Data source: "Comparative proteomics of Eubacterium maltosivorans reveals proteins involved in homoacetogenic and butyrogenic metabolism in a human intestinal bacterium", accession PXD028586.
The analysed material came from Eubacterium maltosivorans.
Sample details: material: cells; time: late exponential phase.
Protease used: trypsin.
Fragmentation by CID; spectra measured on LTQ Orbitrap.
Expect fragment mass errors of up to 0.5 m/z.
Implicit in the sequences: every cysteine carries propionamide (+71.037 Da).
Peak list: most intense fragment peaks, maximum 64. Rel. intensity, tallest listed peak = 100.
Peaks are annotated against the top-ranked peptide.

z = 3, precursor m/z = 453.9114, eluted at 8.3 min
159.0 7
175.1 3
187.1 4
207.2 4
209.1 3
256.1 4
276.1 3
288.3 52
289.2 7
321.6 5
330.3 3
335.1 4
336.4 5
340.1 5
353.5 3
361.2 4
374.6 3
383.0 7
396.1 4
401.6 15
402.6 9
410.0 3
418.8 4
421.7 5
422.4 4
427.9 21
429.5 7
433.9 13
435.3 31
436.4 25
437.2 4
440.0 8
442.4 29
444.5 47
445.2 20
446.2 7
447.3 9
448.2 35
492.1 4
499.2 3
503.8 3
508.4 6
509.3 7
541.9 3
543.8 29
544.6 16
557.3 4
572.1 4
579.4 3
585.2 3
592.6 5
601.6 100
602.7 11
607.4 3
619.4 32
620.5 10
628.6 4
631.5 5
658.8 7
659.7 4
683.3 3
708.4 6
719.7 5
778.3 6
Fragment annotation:
  601.6 y10++
  401.6 y10+++
  435.3 y11+++ +T
  448.2 precursor-H2O+++
Leading candidate: GTDAEKVEKINR, firm, 99%
Modified residues: none
Elemental formula: C56H98N18O21
Theoretical neutral mass: 1358.7154 Da
Mass error: -2.2 ppm
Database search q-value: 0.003
Protein: Threonylcarbamoyl-AMP synthase (CPZ25_010925, A0A4P9C8C4)
Protein positions: 249-260
Observed mass: 1358.712 Da